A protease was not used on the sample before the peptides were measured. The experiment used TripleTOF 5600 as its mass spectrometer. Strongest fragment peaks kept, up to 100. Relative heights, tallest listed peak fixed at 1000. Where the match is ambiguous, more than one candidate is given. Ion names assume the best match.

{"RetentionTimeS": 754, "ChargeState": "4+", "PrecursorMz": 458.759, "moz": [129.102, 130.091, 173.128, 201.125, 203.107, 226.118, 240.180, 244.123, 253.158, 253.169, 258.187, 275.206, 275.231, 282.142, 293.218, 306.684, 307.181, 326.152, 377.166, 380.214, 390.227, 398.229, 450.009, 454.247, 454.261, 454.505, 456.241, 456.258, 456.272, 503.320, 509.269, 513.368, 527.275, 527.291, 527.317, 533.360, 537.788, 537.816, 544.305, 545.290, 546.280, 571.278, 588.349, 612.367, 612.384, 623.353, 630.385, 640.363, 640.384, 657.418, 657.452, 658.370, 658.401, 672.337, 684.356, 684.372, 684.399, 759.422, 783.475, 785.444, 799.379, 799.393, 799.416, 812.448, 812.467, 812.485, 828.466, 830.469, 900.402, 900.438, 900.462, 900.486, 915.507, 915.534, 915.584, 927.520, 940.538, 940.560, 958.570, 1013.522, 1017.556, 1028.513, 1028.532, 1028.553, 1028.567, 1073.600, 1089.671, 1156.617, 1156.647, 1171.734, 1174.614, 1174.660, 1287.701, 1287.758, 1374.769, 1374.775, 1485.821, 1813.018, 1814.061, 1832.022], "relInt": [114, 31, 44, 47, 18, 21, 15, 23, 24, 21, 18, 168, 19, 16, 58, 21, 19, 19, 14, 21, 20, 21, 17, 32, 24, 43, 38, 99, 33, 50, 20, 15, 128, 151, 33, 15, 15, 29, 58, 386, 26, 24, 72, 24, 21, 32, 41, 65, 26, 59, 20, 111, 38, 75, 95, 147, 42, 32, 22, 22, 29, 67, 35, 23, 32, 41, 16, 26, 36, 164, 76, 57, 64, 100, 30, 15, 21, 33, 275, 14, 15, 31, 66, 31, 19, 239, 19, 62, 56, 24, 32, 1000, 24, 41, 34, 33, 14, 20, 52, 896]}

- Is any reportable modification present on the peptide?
  No modifications to list.

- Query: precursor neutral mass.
  1831.007 Da = 4 × (m/z − 1.00728).

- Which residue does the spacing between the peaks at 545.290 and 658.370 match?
  Subtraction gives 113.080, which matches the residue mass of leucine or isoleucine (L/I) (113.084).

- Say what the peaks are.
  275.206 → y2
390.227 → y3
503.320 → y4
958.570 → y8
1073.600 → y9
1174.660 → y10
1287.701 → y11
1374.769 → y12
545.290 → b5
658.370 → b6
759.422 → b7
380.214 → b7++
129.102 → y1-H2O
130.091 → y1-NH3
258.187 → y2-NH3
672.337 → y6-NH3
828.466 → y7-NH3
940.560 → y8-H2O
1156.647 → y10-H2O
1485.821 → y13-H2O
527.275 → b5-H2O
640.363 → b6-H2O
630.385 → a6
454.261 → p-H2O++++
454.505 → p-NH3++++
1832.022 → p
173.128 → internal-TV-CO
201.125 → internal-TV
456.258 → internal-DIRA

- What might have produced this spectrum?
  KTVESITDIRADIDKK
Probability: 99%

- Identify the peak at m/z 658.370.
  The ion b6 accounts for m/z 658.370: the first 6 residues (KTVESI), charge 1+.